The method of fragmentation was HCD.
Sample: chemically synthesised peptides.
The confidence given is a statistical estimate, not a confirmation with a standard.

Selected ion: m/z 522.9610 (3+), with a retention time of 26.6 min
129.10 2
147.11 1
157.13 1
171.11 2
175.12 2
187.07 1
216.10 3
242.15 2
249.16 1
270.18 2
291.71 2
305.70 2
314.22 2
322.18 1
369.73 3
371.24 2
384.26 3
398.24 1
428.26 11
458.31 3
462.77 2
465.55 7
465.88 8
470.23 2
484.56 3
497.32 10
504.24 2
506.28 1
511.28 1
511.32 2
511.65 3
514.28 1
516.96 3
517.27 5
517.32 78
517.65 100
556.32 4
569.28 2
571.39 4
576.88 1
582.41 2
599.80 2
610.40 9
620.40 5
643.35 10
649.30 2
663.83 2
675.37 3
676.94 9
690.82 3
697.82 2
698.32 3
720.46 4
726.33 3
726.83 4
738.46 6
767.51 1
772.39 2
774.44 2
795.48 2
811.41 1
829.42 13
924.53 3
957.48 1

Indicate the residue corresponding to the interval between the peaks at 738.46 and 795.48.
The match is glycine (G): gap 57.02, residue mass 57.02.

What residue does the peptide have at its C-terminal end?
It is arginine (R).

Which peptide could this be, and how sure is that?
  VRLQIQGESQGPVR: near certain, 99%

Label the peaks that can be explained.
y8 829.42; y4 428.26; b4 497.32; y6 643.35; b5 610.40; b6 738.46; b6-H2O 720.46; y5 556.32; b6++ 369.73; precursor-H2O+++ 516.96; b8 924.53; b8++ 462.77; y1 175.12; b7 795.48; b5++ 305.70; y9-H2O++ 470.23; y3 371.24; y7 772.39; a5 582.41; y6++ 322.18; y8-H2O 811.41; b4++ 249.16; b9++ 506.28; b7++ 398.24; y9 957.48

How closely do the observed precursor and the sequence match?
Referenced to the computed m/z of 522.9619, the error is -1.7 ppm.

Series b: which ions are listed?
b4, b5, b6, b7, b8 and b9.

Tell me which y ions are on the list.
y1, y3, y4, y5, y6, y7, y8 and y9.

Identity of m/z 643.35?
The peak at m/z 643.35 is y6: the last 6 residues (SQGPVR), charge 1+.